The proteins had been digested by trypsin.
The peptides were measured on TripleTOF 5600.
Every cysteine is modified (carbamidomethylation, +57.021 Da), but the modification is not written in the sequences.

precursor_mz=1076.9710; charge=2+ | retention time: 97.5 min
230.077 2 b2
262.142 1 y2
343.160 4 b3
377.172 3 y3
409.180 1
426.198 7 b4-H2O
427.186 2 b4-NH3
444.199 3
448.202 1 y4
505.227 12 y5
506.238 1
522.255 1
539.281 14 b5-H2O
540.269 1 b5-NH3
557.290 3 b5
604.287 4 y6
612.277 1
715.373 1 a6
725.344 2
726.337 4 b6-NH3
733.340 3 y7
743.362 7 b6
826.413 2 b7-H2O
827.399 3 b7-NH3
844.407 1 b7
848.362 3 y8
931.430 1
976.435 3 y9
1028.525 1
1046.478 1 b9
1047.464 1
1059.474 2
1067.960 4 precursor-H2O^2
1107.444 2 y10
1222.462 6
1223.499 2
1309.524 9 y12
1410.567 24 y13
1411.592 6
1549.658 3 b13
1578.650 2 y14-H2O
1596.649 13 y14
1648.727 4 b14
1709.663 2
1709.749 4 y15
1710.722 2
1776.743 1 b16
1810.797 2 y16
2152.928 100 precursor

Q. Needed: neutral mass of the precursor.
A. 2151.927 Da, obtained as 2 × (m/z − 1.00728).

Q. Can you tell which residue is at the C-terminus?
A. It is lysine (K).

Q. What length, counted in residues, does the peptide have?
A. Residues: 19.

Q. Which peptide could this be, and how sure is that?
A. DNLTLWTSDMQDEVGADDK 0.99

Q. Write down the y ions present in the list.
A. y2, y3, y4, y5, y6, y7, y8, y9, y10, y12, y13, y14, y15 and y16.

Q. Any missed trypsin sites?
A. No, none.

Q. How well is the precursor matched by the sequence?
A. The expected m/z is 1076.9706, making the error +0.4 ppm.

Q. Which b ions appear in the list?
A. b2, b3, b5, b6, b7, b9, b13, b14 and b16.